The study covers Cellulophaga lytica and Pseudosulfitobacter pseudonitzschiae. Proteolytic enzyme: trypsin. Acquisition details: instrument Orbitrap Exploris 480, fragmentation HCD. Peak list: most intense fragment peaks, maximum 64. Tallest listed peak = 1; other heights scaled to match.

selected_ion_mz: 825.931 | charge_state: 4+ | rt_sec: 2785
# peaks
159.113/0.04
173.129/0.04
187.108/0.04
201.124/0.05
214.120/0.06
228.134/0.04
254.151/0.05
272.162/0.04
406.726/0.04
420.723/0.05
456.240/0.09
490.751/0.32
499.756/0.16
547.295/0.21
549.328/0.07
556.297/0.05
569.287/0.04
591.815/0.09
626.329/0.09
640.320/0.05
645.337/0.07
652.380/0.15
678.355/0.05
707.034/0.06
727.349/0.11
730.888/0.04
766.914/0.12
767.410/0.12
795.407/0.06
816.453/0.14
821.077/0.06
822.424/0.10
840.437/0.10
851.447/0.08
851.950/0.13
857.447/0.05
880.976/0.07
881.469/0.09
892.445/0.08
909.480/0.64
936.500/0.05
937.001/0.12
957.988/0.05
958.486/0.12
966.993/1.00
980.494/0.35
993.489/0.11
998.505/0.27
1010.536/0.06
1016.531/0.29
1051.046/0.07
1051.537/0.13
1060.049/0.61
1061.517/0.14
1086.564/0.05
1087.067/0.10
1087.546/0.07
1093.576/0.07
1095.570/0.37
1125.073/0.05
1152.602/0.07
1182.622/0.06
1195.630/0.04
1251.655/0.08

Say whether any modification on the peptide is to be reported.
No modification to report.

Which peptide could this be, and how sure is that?
NVAHFASIASLASVDGEVNDAEKVVLDRFAR (confidence 99%)

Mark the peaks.
966.993 y17^2, 909.480 y16^2, 1060.049 y19^2, 1095.570 y20^2, 980.494 b10-18, 490.751 b10-18^2, 1016.531 y18^2, 998.505 b10, 547.295 b11-18^2, 499.756 b10^2, 652.380 y11^2, 816.453 y14^2, 1051.537 y19-17^2, 767.410 y13^2+i, 766.914 y13^2, 958.486 y17-17^2, 727.349 b7, 1087.067 y20-17^2, 822.424 b8-18, 840.437 b8, 456.240 b9^2, 591.815 b12^2, 626.329 b13-18^2, 1251.655 b13-18, 1051.046 y19-18^2, 549.328 y4, 1093.576 b11-18, 880.976 y15^2, 1182.622 b12, 214.120 b2, 707.034 y19^3, 957.988 y17-18^2, 640.320 b6, 420.723 b8^2, 556.297 b11^2, 201.124 internal SI, 254.151 internal ASI-18, 1086.564 y20-18^2, 187.108 internal SV, 159.113 internal SV-28, 272.162 internal ASI, 569.287 b5, 173.129 internal SI-28, 1195.630 y22^2

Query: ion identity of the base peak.
You are looking at y17^2 at m/z 966.993, which corresponds to the last 17 residues (DGEVNDAEKVVLDRFAR), charge 2+.

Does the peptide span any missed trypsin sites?
2 in total, after K23 and R28.